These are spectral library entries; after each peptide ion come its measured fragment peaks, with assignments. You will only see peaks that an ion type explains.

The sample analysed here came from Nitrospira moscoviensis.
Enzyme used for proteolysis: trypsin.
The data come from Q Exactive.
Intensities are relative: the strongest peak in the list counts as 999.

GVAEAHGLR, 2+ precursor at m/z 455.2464
72.081 285 imm V
84.044 32 imm E-H2O
86.097 152 imm L/I
110.071 173 imm H
112.087 60 imm R-NH3
129.102 999 a2
157.096 387 b2
173.091 71 AE-CO internal
175.118 177 y1
201.086 87 AE internal
228.133 87 b3
241.644 124 y4²⁺
272.124 51 AEA internal
277.162 84 y5²⁺
341.684 40 y6²⁺
345.224 172 y3
377.201 141 y7²⁺
482.276 191 y4
553.318 222 y5
682.356 80 y6
753.394 287 y7
Match confidence: 99%

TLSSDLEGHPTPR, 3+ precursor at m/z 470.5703
102.055 20 imm E
110.071 120 imm H
147.076 38 SS-CO internal
157.060 42 SS-H2O internal
167.092 31 GH-CO internal
173.128 11 LS-CO internal
175.070 31 SS internal
175.118 34 y1
187.143 999 a2
195.087 37 GH internal
201.122 56 LS internal
203.065 15 SD internal
215.138 117 b2
229.117 16 DL internal
235.639 14 y4²⁺
243.133 18 LE internal
255.143 53 y2-NH3
272.086 101 SSD-H2O internal
272.170 63 y2
290.097 170 SSD internal
304.168 36 y5²⁺
316.149 12 SDL internal
324.129 15 EGH internal
332.678 28 y6²⁺
373.218 22 y3
388.194 15 y7-H2O²⁺
397.201 18 y7²⁺
403.178 23 LSSD internal
452.259 68 y4-H2O
453.740 54 y8²⁺
511.254 31 y9²⁺
554.773 34 y10²⁺
589.279 18 y11-H2O²⁺
598.285 86 y11²⁺
607.329 58 y5
664.349 171 y6
775.378 20 y7-H2O
793.389 137 y7
906.481 35 y8
1021.502 31 y9
Match confidence: 99%

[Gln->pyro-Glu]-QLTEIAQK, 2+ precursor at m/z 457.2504
74.060 757 imm T
84.044 397 a1
84.081 464 imm K-NH3
86.097 999 imm L/I
101.071 183 imm Q
102.055 480 imm E
129.102 463 y1-H2O
130.086 333 y1-NH3
147.112 667 y1
157.133 94 IA-CO internal
185.128 61 IA internal
197.127 622 a2
200.101 195 AQ internal
203.101 242 TE-CO internal
213.086 295 TE-H2O internal
215.138 122 LT internal
225.122 258 b2
231.096 435 TE internal
257.160 184 y2-H2O
258.143 326 y2-NH3
275.170 194 y2
298.174 46 a3
308.160 229 b3-H2O
313.185 88 IAQ internal
326.169 323 b3
329.180 80 y3-NH3
346.207 595 y3
437.201 340 b4-H2O
442.265 59 y4-NH3
455.209 64 b4
459.289 568 y4
570.318 100 y5-H2O
588.335 177 y5
689.376 91 y6
Match confidence: 99%